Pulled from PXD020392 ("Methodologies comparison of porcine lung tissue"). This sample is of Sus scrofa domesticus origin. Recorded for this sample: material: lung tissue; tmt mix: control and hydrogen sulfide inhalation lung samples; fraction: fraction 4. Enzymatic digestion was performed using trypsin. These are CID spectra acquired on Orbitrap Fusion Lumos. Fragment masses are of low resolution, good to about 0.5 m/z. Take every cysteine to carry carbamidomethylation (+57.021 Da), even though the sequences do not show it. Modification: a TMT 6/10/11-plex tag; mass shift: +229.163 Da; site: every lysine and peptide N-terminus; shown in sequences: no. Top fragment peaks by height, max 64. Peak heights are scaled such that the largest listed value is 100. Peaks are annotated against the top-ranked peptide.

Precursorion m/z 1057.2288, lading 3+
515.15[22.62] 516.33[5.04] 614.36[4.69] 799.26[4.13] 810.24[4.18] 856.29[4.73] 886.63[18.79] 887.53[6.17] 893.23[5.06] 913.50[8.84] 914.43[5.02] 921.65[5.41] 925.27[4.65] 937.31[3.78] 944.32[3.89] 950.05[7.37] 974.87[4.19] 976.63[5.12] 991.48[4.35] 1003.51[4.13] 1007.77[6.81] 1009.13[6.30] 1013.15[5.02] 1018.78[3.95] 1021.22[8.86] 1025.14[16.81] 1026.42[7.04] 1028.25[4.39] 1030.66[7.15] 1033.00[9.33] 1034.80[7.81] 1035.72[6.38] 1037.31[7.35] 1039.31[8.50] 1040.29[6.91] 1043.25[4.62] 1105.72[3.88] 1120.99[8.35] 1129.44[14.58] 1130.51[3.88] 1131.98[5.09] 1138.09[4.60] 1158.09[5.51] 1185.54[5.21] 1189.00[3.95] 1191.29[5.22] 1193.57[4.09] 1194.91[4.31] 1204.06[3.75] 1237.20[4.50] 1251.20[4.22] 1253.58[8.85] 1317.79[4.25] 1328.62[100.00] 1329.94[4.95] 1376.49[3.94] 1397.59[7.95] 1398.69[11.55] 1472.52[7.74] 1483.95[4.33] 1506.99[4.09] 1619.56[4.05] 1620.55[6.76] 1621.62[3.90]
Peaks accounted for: y4 515.15, y5 614.36, y7 799.26, y8 856.29, y9 913.50, y10 1026.42, y12 1253.58, b18^2 1129.44, b23^2 1328.62, y4+i 516.33, y9+i 914.43
Peptide call: VIQEPTSLM[+15.9949]DIFPTVVQLGGGQVPQDR
Confidence: 90%
Modifications: oxidation on M9; Chemical formula: C137[13C]4H230N35[15N]O44S; Theoretical neutral mass: 3168.6692 Da; Matched intensity: 37%; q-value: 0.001; Observed mass: 3168.665 Da